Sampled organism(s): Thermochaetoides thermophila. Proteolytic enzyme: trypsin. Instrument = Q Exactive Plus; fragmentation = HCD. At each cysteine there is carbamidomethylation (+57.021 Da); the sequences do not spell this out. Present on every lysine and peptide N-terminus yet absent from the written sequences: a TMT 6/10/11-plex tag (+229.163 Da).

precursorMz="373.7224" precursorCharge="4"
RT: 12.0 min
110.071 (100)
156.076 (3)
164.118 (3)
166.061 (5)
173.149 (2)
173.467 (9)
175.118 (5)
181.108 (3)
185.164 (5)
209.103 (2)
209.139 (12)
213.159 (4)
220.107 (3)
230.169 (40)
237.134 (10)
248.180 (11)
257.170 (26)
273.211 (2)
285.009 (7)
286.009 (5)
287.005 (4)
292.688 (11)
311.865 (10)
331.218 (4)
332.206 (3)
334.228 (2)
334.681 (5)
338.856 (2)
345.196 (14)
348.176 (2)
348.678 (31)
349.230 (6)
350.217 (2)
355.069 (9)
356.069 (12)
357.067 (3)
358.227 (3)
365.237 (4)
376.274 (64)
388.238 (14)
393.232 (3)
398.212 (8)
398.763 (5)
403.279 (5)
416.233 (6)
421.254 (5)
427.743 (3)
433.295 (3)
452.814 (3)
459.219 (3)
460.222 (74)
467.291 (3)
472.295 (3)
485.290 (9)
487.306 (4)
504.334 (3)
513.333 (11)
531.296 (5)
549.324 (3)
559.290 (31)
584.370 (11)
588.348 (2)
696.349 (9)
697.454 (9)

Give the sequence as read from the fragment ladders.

Converting the precursor at m/z 373.7224 (4+) to neutral mass gives 1490.860 Da.

The y ions, taken from the C-terminus, build up from water plus a proton (19.018):
y1 376.274: +357.256 = K(+229.16)
y2 513.333: +137.059 = H
y3 584.370: +71.037 = A
y4 697.454: +113.084 = L/I
Between the last y ion and the whole peptide (MH+): 794.41 = a gap (residues unknown)

Take a proton (1.007) as the start and read the b series from the N-terminus:
b1 345.196: +344.189 = D with the terminal +229.16
b2 460.222: +115.026 = D
b3 559.290: +99.068 = V
b4 696.349: +137.059 = H

Joining the ladders at b 696.349 and y 697.454: 99.07 = V

The spectrum matches DDVHVLAHK, whose calculated mass is 1490.861 Da. The ladders do not distinguish L from I.

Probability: 99%
Peak assignments:
376.274	y(1)+ +K
513.333	y(2)+ +H
257.170	y(2)++
584.370	y(3)+ +A
292.688	y(3)++
697.454	y(4)+ +L
349.230	y(4)++
398.763	y(5)++ +V
467.291	y(6)++ +H
311.865	y(6)+++
345.196	b(1)+ +D
460.222	b(2)+ +D
559.290	b(3)+ +V
696.349	b(4)+ +H
348.678	b(4)++
398.212	b(5)++ +V
531.296	a(3)+
181.108	AH-CO internal
185.164	VL-CO internal
209.103	AH internal
209.139	VH-CO internal
213.159	VL internal
237.134	VH internal
350.217	HVL internal
421.254	HVLA internal
110.071	imm(H)
230.169	cleaved tag